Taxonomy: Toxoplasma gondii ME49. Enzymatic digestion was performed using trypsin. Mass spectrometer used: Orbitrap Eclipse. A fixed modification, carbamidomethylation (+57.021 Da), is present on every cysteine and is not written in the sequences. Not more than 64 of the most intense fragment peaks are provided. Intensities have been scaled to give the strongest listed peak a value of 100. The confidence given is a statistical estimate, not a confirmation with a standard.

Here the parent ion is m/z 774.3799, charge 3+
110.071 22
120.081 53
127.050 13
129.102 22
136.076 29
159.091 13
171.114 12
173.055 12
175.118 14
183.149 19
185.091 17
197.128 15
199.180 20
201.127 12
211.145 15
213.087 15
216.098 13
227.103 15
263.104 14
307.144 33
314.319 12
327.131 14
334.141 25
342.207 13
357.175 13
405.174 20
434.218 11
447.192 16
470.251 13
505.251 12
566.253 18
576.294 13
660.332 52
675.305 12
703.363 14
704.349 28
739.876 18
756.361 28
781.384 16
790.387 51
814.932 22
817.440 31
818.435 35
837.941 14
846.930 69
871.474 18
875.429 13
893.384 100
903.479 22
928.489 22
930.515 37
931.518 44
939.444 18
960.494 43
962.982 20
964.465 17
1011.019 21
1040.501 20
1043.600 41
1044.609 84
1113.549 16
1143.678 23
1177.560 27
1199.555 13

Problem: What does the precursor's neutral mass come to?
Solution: Neutral mass = 3 × (m/z − 1.00728) = 2320.118 Da.

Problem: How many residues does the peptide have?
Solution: Residue count: 20.

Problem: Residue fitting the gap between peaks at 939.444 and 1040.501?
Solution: A gap of 101.057 fits threonine (T), residue mass 101.048.

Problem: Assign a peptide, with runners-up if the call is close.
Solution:
1) GDQTNLLTTSLHTLLM(+15.99)CVCK: 0.99

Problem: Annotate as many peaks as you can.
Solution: 110.07 (imm. H), 129.10 (y1-H2O), 173.06 (b2), 307.14 (y2), 405.17 (y6-NH3++), 566.25 (y4), 739.88 (y12++), 781.38 (y13-H2O++), 790.39 (y13++), 814.93 (y14-CH4SO++), 846.93 (y14++), 871.47 (y15-CH4SO++), 903.48 (y15++), 939.44 (y7), 960.49 (y16++), 1011.02 (y17++), 1040.50 (y8), 1177.56 (y9)
Probably mixed in: FDAAVLLLQAAMQR [z=2] - 175.12 (y1), 263.10 (b2), 334.14 (b3), 434.22 (y3), 576.29 (y5), 704.35 (y6), 817.44 (y7), 1043.60 (y9)